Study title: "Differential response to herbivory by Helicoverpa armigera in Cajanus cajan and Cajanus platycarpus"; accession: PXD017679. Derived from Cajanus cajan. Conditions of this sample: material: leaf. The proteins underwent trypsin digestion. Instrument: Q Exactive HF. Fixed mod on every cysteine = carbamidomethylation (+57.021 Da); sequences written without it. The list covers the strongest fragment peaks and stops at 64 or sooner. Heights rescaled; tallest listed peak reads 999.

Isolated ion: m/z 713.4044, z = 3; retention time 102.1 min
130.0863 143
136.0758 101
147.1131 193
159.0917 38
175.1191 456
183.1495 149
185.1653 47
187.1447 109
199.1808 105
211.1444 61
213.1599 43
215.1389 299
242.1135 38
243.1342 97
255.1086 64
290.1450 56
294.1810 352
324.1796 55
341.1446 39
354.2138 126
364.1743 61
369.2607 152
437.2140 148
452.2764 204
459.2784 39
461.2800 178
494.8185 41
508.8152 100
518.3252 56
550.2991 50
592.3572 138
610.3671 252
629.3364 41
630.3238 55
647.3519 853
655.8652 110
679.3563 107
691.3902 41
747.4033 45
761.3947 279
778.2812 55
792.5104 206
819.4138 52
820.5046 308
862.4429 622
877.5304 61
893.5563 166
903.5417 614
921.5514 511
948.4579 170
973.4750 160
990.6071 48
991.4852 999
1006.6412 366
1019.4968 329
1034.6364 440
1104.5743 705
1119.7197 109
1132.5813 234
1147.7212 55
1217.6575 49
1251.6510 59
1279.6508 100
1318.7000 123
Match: VLRPGSPITLIETNPLFDR
P(correct): 0.99
Mass error: +0.9 ppm; Matched intensity: 78%; Bond coverage: 15 of 18; Protein's organism: Cajanus cajan; Residues whose order the peaks leave open: V1-L2, P4-S6
Peak annotations: 175.1191: y1, 290.1450: y2, 437.2140: y3, 550.2991: y4, 647.3519: y5, 324.1796: y5²⁺, 761.3947: y6, 862.4429: y7, 991.4852: y8, 1104.5743: y9, 1217.6575: y10, 1318.7000: y11, 213.1599: b2, 369.2607: b3, 610.3671: b6, 354.2138: b7²⁺, 820.5046: b8, 921.5514: b9, 461.2800: b9²⁺, 1034.6364: b10, 1147.7212: b11, 629.3364: y5-H2O, 630.3238: y5-NH3, 973.4750: y8-H2O, 592.3572: b6-H2O, 903.5417: b9-H2O, 452.2764: b9-H2O²⁺, 508.8152: b10-H2O²⁺, 185.1653: a2, 792.5104: a8, 893.5563: a9, 1006.6412: a10, 1119.7197: a11, 183.1495: PI-CO internal, 187.1447: IT-CO internal, 211.1444: PI internal, 215.1389: IT internal, 242.1135: PGS internal, 243.1342: IE internal